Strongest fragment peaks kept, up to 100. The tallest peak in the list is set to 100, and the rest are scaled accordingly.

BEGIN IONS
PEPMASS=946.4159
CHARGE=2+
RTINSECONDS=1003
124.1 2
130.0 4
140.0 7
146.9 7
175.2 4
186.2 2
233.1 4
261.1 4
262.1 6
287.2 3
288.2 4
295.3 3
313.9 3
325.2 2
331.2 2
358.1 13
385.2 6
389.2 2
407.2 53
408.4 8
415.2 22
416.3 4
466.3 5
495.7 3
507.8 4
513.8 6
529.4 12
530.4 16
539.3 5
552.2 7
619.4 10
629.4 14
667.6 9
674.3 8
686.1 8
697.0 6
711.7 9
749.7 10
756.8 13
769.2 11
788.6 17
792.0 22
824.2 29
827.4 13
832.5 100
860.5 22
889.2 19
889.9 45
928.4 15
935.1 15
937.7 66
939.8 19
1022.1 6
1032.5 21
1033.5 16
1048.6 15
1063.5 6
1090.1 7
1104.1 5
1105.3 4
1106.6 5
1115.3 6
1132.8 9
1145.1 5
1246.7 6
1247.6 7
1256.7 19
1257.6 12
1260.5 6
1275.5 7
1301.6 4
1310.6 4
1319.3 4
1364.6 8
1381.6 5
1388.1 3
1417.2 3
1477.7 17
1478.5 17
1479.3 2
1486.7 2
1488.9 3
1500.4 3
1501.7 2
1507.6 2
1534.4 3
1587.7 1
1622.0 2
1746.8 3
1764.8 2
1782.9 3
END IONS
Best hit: LRDSASSAEDGEGSDGPGGK (0.99)
Chemical formula: C73H118N24O35
Theoretical neutral mass: 1890.8191 Da
Explained intensity: 31%
Bonds covered: 10 of 19
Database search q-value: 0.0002
Neutral mass: 1890.817 Da
Order not fixed by the main ion series: R2-D3, S4-A8, E9-D10, G11-E12, G18-K20
Labelled peaks: y2-H2O (186.2), y3 (261.1), y4 (358.1), b3 (385.2), y5 (415.2), y5 isotope (416.3), y6 (530.4), y8 (674.3), b8 (788.6), y10 (860.5), y19++ (889.9), precursor-H2O++ (937.7), b10 (1032.5), b10 isotope (1033.5), a13 (1247.6), b13 (1275.5), b15 (1477.7), y17 (1507.6)

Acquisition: The sample is from Mus musculus. The sample: strain: Swiss; material: brain synaptic membrane fraction; time: postnatal day 15; extract: immunoprecipitation, on-bead tryptic digest. The proteins had been digested by trypsin. Instrument: Orbitrap Fusion Lumos (fragmentation by HCD). The fragment scans are low resolution (about ±0.5 m/z).